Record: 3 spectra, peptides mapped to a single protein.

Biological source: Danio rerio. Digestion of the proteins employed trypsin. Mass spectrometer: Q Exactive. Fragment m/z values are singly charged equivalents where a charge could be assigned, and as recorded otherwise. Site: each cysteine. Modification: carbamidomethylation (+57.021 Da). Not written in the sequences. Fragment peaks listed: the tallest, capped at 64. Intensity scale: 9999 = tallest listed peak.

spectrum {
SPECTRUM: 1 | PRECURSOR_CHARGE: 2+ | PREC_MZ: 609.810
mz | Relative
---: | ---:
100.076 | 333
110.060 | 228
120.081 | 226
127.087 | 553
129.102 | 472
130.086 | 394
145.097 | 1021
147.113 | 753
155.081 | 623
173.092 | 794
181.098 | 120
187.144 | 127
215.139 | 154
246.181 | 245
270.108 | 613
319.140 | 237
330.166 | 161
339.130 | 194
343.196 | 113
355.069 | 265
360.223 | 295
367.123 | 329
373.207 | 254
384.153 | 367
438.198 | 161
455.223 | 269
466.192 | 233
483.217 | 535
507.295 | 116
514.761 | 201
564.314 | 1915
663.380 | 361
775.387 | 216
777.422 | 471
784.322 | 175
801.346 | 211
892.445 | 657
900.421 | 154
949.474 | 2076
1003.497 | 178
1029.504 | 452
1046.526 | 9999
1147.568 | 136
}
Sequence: ATPGDNVGFNVK
Confidence in the match: 99%
Runners-up: none in contention
Fragment ions: y10 (1046.526), y9 (949.474), y5 (564.314), a2 (145.097), b2 (173.092), y1 (147.113), y8 (892.445), b2-H2O (155.081), int PGD (270.108), int PGDNV (483.217), y1-H2O (129.102), y7 (777.422), y10-NH3 (1029.504), y1-NH3 (130.086), int PGDN (384.153), y6 (663.380), y3 (360.223), y2 (246.181), int GFN (319.140), immonium F (120.081), y10-H2O^2 (514.761), y11 (1147.568), y4 (507.295), y3-NH3 (343.196)

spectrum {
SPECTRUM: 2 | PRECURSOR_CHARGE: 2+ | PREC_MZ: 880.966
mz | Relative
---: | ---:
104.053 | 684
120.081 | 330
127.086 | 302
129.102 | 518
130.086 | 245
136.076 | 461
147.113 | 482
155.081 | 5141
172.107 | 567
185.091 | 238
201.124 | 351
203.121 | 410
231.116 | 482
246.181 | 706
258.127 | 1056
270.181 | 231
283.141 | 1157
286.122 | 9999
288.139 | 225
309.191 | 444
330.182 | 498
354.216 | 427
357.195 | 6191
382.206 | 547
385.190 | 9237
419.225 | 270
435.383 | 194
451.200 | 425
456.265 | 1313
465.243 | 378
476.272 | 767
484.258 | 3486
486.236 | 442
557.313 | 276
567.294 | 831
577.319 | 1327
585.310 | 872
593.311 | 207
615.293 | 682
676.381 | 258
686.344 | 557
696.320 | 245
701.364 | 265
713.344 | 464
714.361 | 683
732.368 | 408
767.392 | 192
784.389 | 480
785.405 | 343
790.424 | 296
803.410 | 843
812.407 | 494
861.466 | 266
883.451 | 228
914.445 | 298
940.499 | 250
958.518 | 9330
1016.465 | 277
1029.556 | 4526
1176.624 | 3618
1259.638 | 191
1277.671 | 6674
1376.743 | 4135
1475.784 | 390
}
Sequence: PGMVVTFAPANVTTEVK
Confidence in the match: 99%
Runners-up: none in contention
Fragment ions: b3 (286.122), y9 (958.518), b4 (385.190), y12 (1277.671), a4 (357.195), b2 (155.081), y10 (1029.556), y13 (1376.743), y11 (1176.624), b5 (484.258), y5 (577.319), a5 (456.265), int PAN (283.141), a3 (258.127), b6 (585.310), b8 (803.410), b6-H2O (567.294), y4 (476.272), y2 (246.181), immonium M (104.053), b7-H2O (714.361), int PANV (382.206), y1-H2O (129.102), int MVV (330.182), y1 (147.113), int MV (231.116), int MV-CO (203.121), b7 (732.368), int VT (201.124), b8-H2O (785.405), immonium F (120.081), a2 (127.086), y7 (790.424), a6 (557.313), int VTFA (419.225), y8 (861.466), y6 (676.381), y9-H2O (940.499), y1-NH3 (130.086), int GMV (288.139)

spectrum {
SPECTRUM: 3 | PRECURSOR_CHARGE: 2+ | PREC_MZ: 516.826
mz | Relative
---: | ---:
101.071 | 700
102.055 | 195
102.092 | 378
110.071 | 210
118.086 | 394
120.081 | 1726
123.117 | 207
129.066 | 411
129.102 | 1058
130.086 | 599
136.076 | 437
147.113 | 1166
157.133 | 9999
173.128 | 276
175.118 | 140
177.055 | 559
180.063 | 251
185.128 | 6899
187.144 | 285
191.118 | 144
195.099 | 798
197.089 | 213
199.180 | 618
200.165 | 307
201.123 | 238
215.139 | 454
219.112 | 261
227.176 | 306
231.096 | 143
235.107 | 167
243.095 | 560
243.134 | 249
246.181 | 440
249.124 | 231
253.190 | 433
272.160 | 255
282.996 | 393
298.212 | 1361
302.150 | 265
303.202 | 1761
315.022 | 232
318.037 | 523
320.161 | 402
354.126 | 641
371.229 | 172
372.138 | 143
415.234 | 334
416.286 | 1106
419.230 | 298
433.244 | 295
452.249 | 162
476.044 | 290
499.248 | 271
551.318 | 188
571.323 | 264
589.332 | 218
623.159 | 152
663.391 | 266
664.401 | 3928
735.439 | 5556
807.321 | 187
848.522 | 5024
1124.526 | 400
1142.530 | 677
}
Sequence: ALLAFTLGVK
Confidence in the match: 99%
Runners-up: none in contention
Fragment ions: a2 (157.133), b2 (185.128), y7 (735.439), y8 (848.522), y6 (664.401), y3 (303.202), immonium F (120.081), b3 (298.212), y1 (147.113), y4 (416.286), y1-H2O (129.102), int LL-CO (199.180), y1-NH3 (130.086), int TL (215.139), y2 (246.181), int AFT (320.161), int LL (227.176), int FTLG (419.230), int LAFT (433.244), int TL-CO (187.144), int AFT-H2O (302.150), int AF (219.112), int TLG (272.160), int FT (249.124), int TLGV (371.229), int AF-CO (191.118)

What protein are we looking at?
Elongation factor 1-alpha (eef1a, Q92005).

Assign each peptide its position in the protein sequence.
ALLAFTLGVK (137-146), PGMVVTFAPANVTTEVK (274-290), ATPGDNVGFNVK (302-313).

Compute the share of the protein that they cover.
8%, that is 39 of 462 residues.